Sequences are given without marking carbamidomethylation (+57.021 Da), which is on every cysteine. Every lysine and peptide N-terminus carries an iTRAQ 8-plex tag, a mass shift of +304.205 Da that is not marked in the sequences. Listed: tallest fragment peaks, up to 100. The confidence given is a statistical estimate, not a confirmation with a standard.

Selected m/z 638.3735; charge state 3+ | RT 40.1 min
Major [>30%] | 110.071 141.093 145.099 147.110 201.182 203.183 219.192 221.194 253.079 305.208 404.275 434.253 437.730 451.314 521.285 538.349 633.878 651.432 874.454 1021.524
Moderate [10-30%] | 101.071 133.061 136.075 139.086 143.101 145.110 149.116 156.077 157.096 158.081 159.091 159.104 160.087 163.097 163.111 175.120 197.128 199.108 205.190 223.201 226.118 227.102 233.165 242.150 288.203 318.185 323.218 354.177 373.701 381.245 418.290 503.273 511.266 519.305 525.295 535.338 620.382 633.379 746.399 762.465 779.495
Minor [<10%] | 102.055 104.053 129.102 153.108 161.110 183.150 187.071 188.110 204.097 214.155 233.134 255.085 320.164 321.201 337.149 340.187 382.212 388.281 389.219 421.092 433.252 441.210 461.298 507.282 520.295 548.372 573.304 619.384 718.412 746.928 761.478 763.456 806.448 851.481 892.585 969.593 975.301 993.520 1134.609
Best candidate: ESPQQFIQISK
Certainty: 99%
Modifications: only the fixed ones
Theoretical neutral mass: 1912.0879 Da
Cleavages seen: 9 of 10
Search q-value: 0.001
Precursor neutral mass: 1912.099 Da
Residues whose order the peaks leave open: P3-Q4
Interpreted peaks:
* 451.314 = y1
* 538.349 = y2
* 521.285 = b2
* 874.454 = b5
* 434.253 = b1
* 651.432 = y3
* 1021.524 = b6
* 746.399 = b4
* 101.071 = Q immonium
* 779.495 = y4
* 762.465 = y4-NH3
* 354.177 = int PQQ
* 503.273 = b2-H2O
* 381.245 = y4-H2O++
* 1134.609 = b7
* 102.055 = E immonium
* 761.478 = y4-H2O
* 441.210 = int SPQQ
* 892.585 = y5
* 389.219 = int QFI

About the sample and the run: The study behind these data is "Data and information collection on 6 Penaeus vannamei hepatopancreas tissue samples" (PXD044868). The sample under study is from Penaeus vannamei. The sample: material: hepatopancreas; treatment: white spot syndrome virus infection; time: 12 h post infection. Peptides were produced with trypsin as the protease. The experiment used Q Exactive HF as its mass spectrometer.